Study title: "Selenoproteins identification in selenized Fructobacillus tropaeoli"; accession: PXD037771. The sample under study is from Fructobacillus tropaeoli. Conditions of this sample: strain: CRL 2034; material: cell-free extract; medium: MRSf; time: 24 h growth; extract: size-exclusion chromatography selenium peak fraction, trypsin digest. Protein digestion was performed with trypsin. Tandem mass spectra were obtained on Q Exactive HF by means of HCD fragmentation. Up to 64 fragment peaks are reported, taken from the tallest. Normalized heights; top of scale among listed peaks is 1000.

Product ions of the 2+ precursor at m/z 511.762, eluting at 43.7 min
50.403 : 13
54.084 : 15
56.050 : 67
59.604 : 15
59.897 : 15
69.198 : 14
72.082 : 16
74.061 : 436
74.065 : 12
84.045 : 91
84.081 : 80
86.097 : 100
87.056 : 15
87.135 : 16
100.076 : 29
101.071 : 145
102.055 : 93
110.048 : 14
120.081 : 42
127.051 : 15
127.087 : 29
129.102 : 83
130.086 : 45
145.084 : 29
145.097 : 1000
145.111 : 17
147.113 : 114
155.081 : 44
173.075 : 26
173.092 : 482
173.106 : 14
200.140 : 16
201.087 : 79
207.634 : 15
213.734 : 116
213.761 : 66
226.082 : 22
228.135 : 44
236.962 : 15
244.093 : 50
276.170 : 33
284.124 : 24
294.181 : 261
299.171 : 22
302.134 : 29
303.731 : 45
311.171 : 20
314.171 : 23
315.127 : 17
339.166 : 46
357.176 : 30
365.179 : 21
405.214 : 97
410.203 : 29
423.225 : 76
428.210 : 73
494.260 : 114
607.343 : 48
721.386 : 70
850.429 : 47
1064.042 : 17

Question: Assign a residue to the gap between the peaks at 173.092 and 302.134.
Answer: Gap: 129.042 | Match: glutamate (E) | Residue mass: 129.043

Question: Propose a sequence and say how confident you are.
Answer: TAENLAEFK (99%)

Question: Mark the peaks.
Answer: {"74.061": "a(1)", "84.045": "imm E-H2O", "84.081": "imm K-NH3", "86.097": "imm L/I", "87.056": "imm N", "102.055": "imm E", "120.081": "imm F", "129.102": "y(1)-H2O", "130.086": "y(1)-NH3", "145.097": "a(2)", "147.113": "y(1)", "155.081": "b(2)-H2O", "173.092": "b(2)", "200.140": "int(NL-CO)", "201.087": "int(AE)", "226.082": "int(EN-H2O)", "228.135": "int(NL)", "244.093": "int(EN)", "276.170": "y(2)-H2O", "284.124": "b(3)-H2O", "294.181": "y(2)", "299.171": "int(NLA)", "302.134": "b(3)", "314.171": "int(LAE)", "315.127": "int(AEN)", "339.166": "int(ENL-H2O)", "357.176": "int(ENL)", "405.214": "y(3)-H2O", "423.225": "y(3)", "428.210": "int(AENL)", "494.260": "y(4)", "607.343": "y(5)", "721.386": "y(6)", "850.429": "y(7)"}

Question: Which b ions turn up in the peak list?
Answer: b2 and b3.